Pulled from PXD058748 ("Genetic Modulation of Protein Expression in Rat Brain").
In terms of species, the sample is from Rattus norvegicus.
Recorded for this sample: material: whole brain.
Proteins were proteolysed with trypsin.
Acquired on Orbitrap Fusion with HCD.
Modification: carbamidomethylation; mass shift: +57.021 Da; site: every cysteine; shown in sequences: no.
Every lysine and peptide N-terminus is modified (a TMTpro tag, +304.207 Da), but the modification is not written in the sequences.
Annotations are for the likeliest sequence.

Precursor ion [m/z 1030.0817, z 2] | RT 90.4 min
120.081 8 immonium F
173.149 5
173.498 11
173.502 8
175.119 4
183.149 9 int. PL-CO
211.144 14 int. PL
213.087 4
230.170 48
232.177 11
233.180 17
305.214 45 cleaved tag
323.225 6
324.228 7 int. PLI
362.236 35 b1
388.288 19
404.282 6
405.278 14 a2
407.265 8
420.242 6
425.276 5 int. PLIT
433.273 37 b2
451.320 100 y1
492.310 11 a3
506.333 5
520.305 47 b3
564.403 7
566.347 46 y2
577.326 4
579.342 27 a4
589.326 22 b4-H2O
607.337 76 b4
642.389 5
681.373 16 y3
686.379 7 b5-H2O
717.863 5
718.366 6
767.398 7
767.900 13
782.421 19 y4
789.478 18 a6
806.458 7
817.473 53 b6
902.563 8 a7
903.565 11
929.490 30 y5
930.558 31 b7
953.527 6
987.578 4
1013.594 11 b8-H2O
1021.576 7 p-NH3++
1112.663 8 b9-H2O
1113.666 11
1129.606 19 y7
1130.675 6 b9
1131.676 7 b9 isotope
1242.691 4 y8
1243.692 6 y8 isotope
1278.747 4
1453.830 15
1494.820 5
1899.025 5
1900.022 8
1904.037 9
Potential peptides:
1. GASSPLITVFTDDK	confident
Intensity explained: 72% | Cleavages seen: 11 of 13 | Protein match: Nodal modulator 1 (Nomo1, D3ZSA9) | Species: Rattus norvegicus | Precursor neutral mass: 2058.149 Da